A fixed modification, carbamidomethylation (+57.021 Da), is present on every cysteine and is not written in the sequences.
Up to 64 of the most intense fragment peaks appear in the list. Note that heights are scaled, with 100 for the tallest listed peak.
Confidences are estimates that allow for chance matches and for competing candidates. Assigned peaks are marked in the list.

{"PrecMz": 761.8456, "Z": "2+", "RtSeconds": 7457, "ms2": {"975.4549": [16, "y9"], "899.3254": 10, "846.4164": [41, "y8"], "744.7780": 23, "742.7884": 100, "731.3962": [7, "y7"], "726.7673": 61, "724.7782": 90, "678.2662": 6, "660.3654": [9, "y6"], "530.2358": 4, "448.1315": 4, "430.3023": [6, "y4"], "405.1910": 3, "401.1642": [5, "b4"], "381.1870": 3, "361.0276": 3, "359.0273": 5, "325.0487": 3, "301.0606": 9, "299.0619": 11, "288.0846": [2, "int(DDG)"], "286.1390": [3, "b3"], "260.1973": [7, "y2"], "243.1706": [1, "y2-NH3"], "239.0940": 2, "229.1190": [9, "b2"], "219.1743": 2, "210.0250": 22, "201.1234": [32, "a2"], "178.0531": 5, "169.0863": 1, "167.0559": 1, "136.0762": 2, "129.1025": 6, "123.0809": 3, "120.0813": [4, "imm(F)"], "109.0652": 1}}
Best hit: DLGDFEDADDGLKL
Reliability: 99%
Could also be: none
Elemental formula: C65H99N15O27
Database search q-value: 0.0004
Protein match: Photosystem II reaction center W protein, chloroplastic (psbW, Q9SPI9)
Protein's organism: Chlamydomonas reinhardtii
Neutral mass: 1521.677 Da
Order not fixed by the main ion series: D1-L2, G11-L12, K13-L14

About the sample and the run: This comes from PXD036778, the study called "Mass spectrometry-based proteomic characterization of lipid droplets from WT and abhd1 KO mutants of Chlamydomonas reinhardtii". Organism: Chlamydomonas reinhardtii. The sample: material: isolated lipid droplets; treatment: nitrogen starvation; genotype: wild type. The proteins underwent trypsin digestion. Acquisition was done on Q Exactive HF.